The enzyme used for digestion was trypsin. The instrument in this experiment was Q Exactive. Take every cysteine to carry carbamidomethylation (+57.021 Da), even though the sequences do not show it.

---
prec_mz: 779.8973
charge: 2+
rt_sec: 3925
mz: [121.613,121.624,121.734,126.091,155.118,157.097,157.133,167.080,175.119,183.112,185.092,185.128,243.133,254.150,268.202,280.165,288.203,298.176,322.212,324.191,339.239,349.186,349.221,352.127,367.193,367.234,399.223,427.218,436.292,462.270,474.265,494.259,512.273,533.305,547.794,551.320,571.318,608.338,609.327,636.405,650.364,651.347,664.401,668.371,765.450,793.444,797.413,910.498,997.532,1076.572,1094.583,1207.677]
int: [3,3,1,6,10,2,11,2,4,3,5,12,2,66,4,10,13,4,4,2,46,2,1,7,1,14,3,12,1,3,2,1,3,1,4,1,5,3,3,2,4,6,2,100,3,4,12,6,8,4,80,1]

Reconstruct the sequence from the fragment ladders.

Precursor m/z 779.8973, charge 2+, neutral mass 1557.780 Da.

y ladder as read from the C-terminus, with water plus a proton (19.018) as the base:
y1 175.119: +156.101 = R
y2 288.203: +113.084 = L/I
y ion 474.265: +186.062 = a gap, perhaps W, or A + D, or E + G
y ion 571.318: +97.053 = P
y ion 668.371: +97.053 = P
y ion 797.413: +129.042 = E
y ion 910.498: +113.085 = L/I
y ion 997.532: +87.034 = S
y ion 1094.583: +97.051 = P
y ion 1207.677: +113.094 = L/I
Gap between the last y ion and the whole peptide (MH+): 351.11 = residues not identified by this step

b ions, from the N-terminus, starting at a proton (1.007):
b2 185.128: +184.121 = a gap, perhaps A + L/I
b3 352.127: +166.999 = S(+79.97)

These singly charged ions give only part of the sequence: <184.121>S(ph)LPSLEPP<186.062>LR. L stands for leucine or isoleucine, which have the same mass.

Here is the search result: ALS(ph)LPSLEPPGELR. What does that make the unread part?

184.121 = AL (calculated 184.121)
186.062 = GE (calculated 186.064)
The peptide's calculated mass is 1557.780 Da.

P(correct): 0.99
Interpreted peaks: {"y6": 668.37, "y10": 1094.58, "b3-H3PO4": 254.15, "b4-H3PO4": 367.23, "y2": 288.20, "int(PSLE)": 427.22, "b2": 185.13, "y7": 797.41, "a2": 157.13, "int(LPS-H2O)": 280.17, "y9": 997.53, "b3": 352.13, "y6-NH3": 651.35, "y8": 910.50, "y5": 571.32, "int(PS)": 185.09, "y6-H2O": 650.36, "int(LPS)": 298.18, "b8-H3PO4": 793.44, "y1": 175.12, "y10-H2O": 1076.57, "y10^2": 547.79, "int(LE)": 243.13, "y4": 474.27, "int(PS-CO)": 157.10, "b7-H3PO4": 664.40, "int(PS-H2O)": 167.08, "b6-H3PO4": 551.32, "y11": 1207.68, "int(PPGEL)": 494.26}